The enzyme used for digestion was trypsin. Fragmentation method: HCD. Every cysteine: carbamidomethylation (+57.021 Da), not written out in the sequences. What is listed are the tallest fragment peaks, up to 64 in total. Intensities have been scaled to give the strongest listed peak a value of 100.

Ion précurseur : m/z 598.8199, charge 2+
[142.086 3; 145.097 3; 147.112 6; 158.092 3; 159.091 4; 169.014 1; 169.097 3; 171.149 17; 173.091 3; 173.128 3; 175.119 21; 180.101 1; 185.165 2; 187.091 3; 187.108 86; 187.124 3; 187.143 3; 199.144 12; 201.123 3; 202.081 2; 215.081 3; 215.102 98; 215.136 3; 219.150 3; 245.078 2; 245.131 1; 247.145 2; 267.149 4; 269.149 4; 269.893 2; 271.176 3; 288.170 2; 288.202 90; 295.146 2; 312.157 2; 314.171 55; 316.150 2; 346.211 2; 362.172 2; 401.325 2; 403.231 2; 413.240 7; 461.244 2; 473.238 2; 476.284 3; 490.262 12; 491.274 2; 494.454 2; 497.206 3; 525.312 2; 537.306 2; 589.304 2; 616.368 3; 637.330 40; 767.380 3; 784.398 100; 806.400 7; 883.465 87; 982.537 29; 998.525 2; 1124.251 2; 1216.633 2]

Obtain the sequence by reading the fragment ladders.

Precursor record: m/z 598.8199 | charge 2+ | neutral mass 1195.625 Da.

With water plus a proton (19.018) as the starting point, the y ladder from the C-terminus reads:
y1 175.119: +156.101 = R
y2 288.202: +113.083 = L/I
y3 403.231: +115.029 = D
y4 490.262: +87.031 = S
y5 637.330: +147.068 = F
y6 784.398: +147.068 = F
y7 883.465: +99.067 = V
y8 982.537: +99.072 = V
What remains between the final y ion and the whole peptide (MH+)? 214.10 = a gap that may be D + V (this step gives no order)

b series, N-terminal residue first, counted from a proton (1.007):
b2 215.102: +214.095 = a gap that may be D + V (this step gives no order)
b3 314.171: +99.069 = V
b4 413.240: +99.069 = V

Sequence with mass gaps: [gap 214.095]VVFFSDLR. Read L as L or I.

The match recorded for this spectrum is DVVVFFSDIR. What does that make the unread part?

DV weighs 214.095, for the gap of 214.095.
The peptide's calculated mass is 1195.624 Da.

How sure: firm, 99%
Labelled peaks:
158.09,y1-NH3
171.15,int. VV-CO
175.12,y1
187.11,a2
199.14,int. VV
215.10,b2
219.15,int. VF-CO
247.15,int. VF
267.15,int. FF-CO
271.18,y2-NH3
288.20,y2
295.15,int. FF
314.17,b3
316.15,int. SDI
346.21,int. VVF
403.23,y3
413.24,b4
473.24,y4-NH3
490.26,y4
497.21,int. FFSD
637.33,y5
767.38,y6-NH3
784.40,y6
883.47,y7
982.54,y8